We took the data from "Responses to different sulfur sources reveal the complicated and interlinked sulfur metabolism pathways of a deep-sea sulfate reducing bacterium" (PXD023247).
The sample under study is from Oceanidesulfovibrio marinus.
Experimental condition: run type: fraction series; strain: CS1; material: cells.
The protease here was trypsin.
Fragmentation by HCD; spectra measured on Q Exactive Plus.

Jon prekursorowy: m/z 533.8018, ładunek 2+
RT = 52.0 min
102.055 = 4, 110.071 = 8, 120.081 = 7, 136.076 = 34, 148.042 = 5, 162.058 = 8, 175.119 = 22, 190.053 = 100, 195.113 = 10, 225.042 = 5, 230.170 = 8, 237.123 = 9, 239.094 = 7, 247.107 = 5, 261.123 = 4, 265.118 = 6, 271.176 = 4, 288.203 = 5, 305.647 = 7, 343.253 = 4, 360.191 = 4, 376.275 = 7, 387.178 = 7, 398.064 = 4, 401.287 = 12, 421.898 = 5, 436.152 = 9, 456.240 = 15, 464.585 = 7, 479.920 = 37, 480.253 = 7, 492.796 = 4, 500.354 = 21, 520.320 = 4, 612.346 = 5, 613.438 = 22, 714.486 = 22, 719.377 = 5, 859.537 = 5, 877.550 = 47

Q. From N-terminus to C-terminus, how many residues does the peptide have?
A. 8 residues long.

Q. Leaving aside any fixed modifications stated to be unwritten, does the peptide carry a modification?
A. Yes. Reportable: acetylation on the N-terminus and oxidation on M1.

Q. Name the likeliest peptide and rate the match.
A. [+42.0106]-M[+15.9949]YTLVLLR (confident, 99%)

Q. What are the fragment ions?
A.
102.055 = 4 n/a, 110.071 = 8 n/a, 120.081 = 7 n/a, 136.076 = 34 Imm-Y, 148.042 = 5 n/a, 162.058 = 8 a1, 175.119 = 22 y1, 190.053 = 100 b1, 195.113 = 10 n/a, 225.042 = 5 n/a, 230.170 = 8 n/a, 237.123 = 9 internal YT-CO, 239.094 = 7 n/a, 247.107 = 5 internal YT-H2O, 261.123 = 4 n/a, 265.118 = 6 internal YT, 271.176 = 4 y2-NH3, 288.203 = 5 y2, 305.647 = 7 n/a, 343.253 = 4 n/a, 360.191 = 4 n/a, 376.275 = 7 n/a, 387.178 = 7 n/a, 398.064 = 4 n/a, 401.287 = 12 y3, 421.898 = 5 n/a, 436.152 = 9 b3-H2O, 456.240 = 15 n/a, 464.585 = 7 n/a, 479.920 = 37 n/a, 480.253 = 7 n/a, 492.796 = 4 n/a, 500.354 = 21 y4, 520.320 = 4 n/a, 612.346 = 5 n/a, 613.438 = 22 y5, 714.486 = 22 y6, 719.377 = 5 n/a, 859.537 = 5 y7-H2O, 877.550 = 47 y7

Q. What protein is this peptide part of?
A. 2,3-bisphosphoglycerate-dependent phosphoglycerate mutase (gpmA, A0A6P1Z9N9), residues 1 to 8.

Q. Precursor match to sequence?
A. m/z calculated: 533.8019. Resulting error: -0.2 ppm.

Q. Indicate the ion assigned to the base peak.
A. The peak at m/z 190.053 is b1: the first residue (M), charge 1+.